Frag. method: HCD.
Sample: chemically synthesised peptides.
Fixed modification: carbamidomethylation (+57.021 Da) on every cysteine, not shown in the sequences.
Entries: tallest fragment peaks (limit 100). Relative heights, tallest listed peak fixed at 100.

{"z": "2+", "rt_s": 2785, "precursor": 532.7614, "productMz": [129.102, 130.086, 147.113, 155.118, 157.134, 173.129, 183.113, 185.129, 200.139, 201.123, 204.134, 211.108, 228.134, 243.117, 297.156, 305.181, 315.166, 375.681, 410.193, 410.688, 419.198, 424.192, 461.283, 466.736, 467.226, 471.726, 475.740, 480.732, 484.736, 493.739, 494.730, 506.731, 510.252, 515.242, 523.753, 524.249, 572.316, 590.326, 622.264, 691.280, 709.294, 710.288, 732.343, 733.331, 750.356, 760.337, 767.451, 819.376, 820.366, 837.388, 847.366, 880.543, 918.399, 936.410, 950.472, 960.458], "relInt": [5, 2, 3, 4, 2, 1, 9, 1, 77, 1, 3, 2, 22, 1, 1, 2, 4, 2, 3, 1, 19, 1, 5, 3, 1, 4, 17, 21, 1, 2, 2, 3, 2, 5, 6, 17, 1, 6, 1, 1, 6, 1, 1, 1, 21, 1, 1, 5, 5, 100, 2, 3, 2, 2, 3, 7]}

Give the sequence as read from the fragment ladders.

The neutral mass of the precursor (m/z 532.7614, 2+) is 1063.508 Da.

Series: y; read from: C-terminus; start: water plus a proton (19.018):
y1 147.113: +128.095 = K
y2 204.134: +57.021 = G
y3 305.181: +101.047 = T
y4 461.283: +156.102 = R
y5 590.326: +129.043 = E
y6 750.356: +160.030 = C(+57.02)
y7 837.388: +87.032 = S
y8 950.472: +113.084 = L/I
Going from the last y ion to the whole peptide (MH+): 114.04 = N

b ions, from the N-terminus, starting at a proton (1.007):
b2 228.134: +227.127 = a gap consistent with A + R, or L/I + N, or Q + V
b3 315.166: +87.032 = S
b? 760.337: +445.171 = a gap, left open
Gap from the last b ion to MH+ - H2O: 286.17 = a gap, left open

Match = NLSCERTGK, mass (calc.) = 1063.508 Da. Telling L from I takes more than these masses.

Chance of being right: 99%
Fragment ions:
147.113 → y1 +K
204.134 → y2 +G
305.181 → y3 +T
461.283 → y4 +R
590.326 → y5 +E
750.356 → y6 +C
375.681 → y6++
837.388 → y7 +S
419.198 → y7++
950.472 → y8 +L
475.740 → y8++
228.134 → b2 +NL
315.166 → b3 +S
760.337 → b6 +CER
129.102 → y1-H2O
130.086 → y1-NH3
572.316 → y5-H2O
732.343 → y6-H2O
733.331 → y6-NH3
819.376 → y7-H2O
820.366 → y7-NH3
410.193 → y7-H2O++
410.688 → y7-NH3++
466.736 → y8-H2O++
467.226 → y8-NH3++
211.108 → b2-NH3
297.156 → b3-H2O
200.139 → a2
523.753 → p-H2O++
524.249 → p-NH3++
173.129 → internal-LS-CO
183.113 → internal-LS-H2O
201.123 → internal-LS